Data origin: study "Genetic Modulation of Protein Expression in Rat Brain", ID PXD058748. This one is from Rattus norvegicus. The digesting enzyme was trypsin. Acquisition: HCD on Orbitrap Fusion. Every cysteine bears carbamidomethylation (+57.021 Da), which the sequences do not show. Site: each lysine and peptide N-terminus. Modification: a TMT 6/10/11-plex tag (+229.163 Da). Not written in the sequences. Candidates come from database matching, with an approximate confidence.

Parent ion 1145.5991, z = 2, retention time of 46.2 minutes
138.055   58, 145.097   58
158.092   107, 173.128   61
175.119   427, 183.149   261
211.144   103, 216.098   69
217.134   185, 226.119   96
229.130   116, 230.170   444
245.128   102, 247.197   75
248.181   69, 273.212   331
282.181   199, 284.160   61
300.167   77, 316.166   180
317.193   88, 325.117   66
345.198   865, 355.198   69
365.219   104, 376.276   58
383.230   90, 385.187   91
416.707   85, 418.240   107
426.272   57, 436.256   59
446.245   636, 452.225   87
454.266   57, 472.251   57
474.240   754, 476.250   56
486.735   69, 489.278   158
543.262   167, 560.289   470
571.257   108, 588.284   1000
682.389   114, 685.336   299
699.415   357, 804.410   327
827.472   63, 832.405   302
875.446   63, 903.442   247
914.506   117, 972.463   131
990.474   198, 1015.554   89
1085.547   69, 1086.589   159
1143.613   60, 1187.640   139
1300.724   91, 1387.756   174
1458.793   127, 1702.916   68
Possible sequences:
* DENPFASLTATSQPIATAAR (0.99)
Mods: only the fixed ones | Calculated monoisotopic mass: 2289.1804 Da | Error: +1.4 ppm | Share of listed intensity explained: 85% | Backbone bonds with an ion: 17 of 19 | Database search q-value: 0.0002 | Precursor neutral mass: 2289.184 Da | Order taken from the database: P14-I15
Assignments: 175.119 is y1+; 317.193 is y3+; 418.240 is y4+; 489.278 is y5+; 699.415 is y7+; 827.472 is y8+; 914.506 is y9+; 1015.554 is y10+; 1086.589 is y11+; 1187.640 is y12+; 1300.724 is y13+; 1387.756 is y14+; 1458.793 is y15+; 1702.916 is y17+; 345.198 is b1+; 474.240 is b2+; 588.284 is b3+; 685.336 is b4+; 832.405 is b5+; 903.442 is b6+; 990.474 is b7+; 158.092 is y1-NH3+; 229.130 is y2-NH3+; 300.167 is y3-NH3+; 472.251 is y5-NH3+; 682.389 is y7-NH3+; 571.257 is b3-NH3+; 972.463 is b7-H2O+; 1085.547 is b8-H2O+; 446.245 is a2+; 560.289 is a3+; 804.410 is a5+; 875.446 is a6+; 183.149 is PI-CO internal; 211.144 is PI internal; 216.098 is SQ internal; 217.134 is PF-CO internal; 226.119 is QP internal; 245.128 is PF internal; 282.181 is PIA internal; 316.166 is PFA internal; 383.230 is PIAT internal; 454.266 is PIATA internal; 230.170 is whole tag